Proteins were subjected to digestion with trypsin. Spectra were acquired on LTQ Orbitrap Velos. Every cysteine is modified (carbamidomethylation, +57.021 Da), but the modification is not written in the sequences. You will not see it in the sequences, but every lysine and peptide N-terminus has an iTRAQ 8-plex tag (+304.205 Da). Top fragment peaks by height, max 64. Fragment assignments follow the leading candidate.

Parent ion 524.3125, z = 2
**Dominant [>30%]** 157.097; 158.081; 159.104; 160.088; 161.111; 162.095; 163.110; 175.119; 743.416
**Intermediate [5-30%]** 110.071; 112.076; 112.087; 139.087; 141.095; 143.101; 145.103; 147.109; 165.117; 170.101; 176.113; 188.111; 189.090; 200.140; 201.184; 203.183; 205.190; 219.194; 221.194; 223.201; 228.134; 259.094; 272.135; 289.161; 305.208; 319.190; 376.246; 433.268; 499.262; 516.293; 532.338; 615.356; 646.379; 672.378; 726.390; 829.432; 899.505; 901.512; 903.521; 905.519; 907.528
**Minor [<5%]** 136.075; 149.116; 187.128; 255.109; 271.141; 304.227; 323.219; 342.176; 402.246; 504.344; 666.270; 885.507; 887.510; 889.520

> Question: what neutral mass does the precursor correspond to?
Using (m/z − 1.00728) × 2, the mass is 1046.610 Da.

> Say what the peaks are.
175.12 → y1+ +R
289.16 → y2+ +N
402.25 → y3+ +L
516.29 → y4+ +N
615.36 → y5+ +V
672.38 → y6+ +G
376.25 → b1+ +A
433.27 → b2+ +G
532.34 → b3+ +V
646.38 → b4+ +N
272.14 → y2-NH3+
499.26 → y4-NH3+
504.34 → a3+
112.09 → imm. R-NH3

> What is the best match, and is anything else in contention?
AGVNLNR
Estimated probability: 99%
Close rivals: n/a

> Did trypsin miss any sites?
Missed cleavages: none.

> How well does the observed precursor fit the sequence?
Against the calculated m/z of 524.3142, the error is -3.3 ppm.